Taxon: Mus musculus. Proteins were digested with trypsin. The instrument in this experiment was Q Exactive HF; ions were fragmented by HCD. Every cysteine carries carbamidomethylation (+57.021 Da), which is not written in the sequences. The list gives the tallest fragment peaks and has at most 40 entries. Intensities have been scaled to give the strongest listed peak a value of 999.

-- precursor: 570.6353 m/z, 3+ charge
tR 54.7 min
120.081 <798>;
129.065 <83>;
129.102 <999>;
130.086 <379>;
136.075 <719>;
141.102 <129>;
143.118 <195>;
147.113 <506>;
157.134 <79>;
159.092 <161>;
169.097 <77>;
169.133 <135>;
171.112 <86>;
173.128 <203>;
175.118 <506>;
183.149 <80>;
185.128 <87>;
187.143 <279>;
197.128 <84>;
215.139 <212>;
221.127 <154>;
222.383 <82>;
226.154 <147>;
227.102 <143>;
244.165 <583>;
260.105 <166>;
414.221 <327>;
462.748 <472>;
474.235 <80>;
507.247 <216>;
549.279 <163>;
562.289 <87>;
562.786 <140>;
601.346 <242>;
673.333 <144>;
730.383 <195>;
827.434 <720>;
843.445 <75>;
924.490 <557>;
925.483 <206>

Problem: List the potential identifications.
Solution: TLMQQALPPEAQQVR 0.99

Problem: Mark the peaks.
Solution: 175.12: y1; 601.35: y5; 730.38: y6; 827.43: y7; 414.22: y7²⁺; 924.49: y8; 462.75: y8²⁺; 215.14: b2; 474.24: b4; 673.33: b6; 197.13: b2-H2O; 187.14: a2

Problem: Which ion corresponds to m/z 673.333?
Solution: At m/z 673.333: b6, corresponding to the first 6 residues (TLMQQA), charge 1+.

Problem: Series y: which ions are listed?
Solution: y1, y5, y6, y7 and y8.

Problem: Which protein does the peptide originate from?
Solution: ADP-ribosylation factor-binding protein GGA1 (Gga1, Q8R0H9), residues 428 to 442.

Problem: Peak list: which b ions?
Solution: b2, b4 and b6.